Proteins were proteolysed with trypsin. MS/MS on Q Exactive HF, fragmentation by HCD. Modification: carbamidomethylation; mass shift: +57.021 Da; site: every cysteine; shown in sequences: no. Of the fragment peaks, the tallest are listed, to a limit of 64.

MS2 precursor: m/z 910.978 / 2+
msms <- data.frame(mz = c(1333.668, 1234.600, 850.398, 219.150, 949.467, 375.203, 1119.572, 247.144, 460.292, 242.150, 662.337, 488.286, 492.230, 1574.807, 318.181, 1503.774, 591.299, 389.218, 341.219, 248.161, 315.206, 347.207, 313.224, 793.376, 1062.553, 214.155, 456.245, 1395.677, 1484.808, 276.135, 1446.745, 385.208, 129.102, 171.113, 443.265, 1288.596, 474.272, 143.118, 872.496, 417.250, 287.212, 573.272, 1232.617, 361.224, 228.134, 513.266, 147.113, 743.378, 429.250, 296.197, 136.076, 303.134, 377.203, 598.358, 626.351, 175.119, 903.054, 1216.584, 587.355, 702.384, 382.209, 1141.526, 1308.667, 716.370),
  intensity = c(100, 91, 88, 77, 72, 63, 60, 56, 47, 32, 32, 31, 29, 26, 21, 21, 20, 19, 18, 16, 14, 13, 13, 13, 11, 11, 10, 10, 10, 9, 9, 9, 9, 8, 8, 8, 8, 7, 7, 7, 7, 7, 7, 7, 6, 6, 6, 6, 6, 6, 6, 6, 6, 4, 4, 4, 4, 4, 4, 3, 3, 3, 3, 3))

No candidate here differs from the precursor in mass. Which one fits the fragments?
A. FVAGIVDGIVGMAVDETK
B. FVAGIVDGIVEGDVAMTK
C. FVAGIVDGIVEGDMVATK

Answer: A

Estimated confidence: high
Annotation: 147.113 (y1), 248.161 (y2), 377.203 (y3), 492.230 (y4), 591.299 (y5), 662.337 (y6), 793.376 (y7), 850.398 (y8), 949.467 (y9), 1062.553 (y10), 1119.572 (y11), 1234.600 (y12), 1333.668 (y13), 1446.745 (y14), 1503.774 (y15), 1574.807 (y16), 247.144 (b2), 318.181 (b3), 375.203 (b4), 488.286 (b5), 587.355 (b6), 702.384 (b7), 872.496 (b9), 129.102 (y1-H2O), 1216.584 (y12-H2O), 743.378 (y15-H2O(2+)), 219.150 (a2), 347.207 (a4), 460.292 (a5), 143.118 (int. VA-CO), 171.113 (int. VA), 228.134 (int. VAG), 242.150 (int. AGI), 341.219 (int. VAGI), 385.208 (int. GIVD)